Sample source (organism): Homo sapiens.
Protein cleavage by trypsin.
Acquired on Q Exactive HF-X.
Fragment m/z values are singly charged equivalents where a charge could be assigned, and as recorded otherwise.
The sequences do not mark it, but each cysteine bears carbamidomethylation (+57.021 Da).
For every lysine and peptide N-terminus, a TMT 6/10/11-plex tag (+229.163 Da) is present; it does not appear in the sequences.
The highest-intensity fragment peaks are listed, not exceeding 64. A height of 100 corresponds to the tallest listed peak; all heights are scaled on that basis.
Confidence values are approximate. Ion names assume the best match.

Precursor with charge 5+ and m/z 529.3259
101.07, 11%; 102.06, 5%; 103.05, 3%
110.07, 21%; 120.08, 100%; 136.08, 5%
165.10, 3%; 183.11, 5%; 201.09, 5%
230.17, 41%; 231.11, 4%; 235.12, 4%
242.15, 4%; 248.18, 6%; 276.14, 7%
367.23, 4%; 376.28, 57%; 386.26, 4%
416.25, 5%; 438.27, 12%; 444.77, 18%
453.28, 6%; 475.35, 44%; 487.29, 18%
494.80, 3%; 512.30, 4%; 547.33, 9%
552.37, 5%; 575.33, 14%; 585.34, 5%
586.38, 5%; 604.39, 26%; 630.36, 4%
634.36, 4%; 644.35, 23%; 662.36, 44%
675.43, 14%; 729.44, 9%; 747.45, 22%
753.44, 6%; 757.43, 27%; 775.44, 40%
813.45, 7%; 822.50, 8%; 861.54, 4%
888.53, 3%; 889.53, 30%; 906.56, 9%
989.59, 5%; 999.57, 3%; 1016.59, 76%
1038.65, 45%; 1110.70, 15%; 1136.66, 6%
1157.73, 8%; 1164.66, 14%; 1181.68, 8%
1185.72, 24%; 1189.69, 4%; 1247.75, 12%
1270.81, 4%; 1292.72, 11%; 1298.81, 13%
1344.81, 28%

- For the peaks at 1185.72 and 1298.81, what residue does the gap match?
  The spacing comes out at 113.09. That corresponds to leucine or isoleucine (L/I), residue mass 113.08.

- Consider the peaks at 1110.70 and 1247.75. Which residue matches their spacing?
  The distance between the peaks is 137.05, which fits the residue mass of histidine (H), 137.06.

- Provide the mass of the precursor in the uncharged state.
  2641.593 Da, found by subtracting 1.00728 from the m/z and multiplying the difference by 5.

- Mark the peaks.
  110.07 (immonium H) | 120.08 (immonium F) | 136.08 (immonium Y) | 230.17 (tag ion) | 235.12 (int. PH) | 376.28 (y1+) | 416.25 (b1+) | 475.35 (y2+) | 487.29 (b2+) | 552.37 (int. PPK) | 753.44 (y4+) | 1038.65 (b5+) | 1110.70 (y5+) | 1157.73 (a6+) | 1185.72 (b6+) | 1247.75 (y6+) | 1270.81 (a7+) | 1298.81 (b7+) | 1344.81 (y7+)

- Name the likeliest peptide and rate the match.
  WAPPKFLPHKYDVK
Chance of being right: 99%

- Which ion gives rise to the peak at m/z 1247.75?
  m/z 1247.75 corresponds to y6+, i.e. the last 6 residues (HKYDVK), charge 1+.

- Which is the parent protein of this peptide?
  Tyrosine-protein kinase BAZ1B (BAZ1B, Q9UIG0), residues 212 to 225.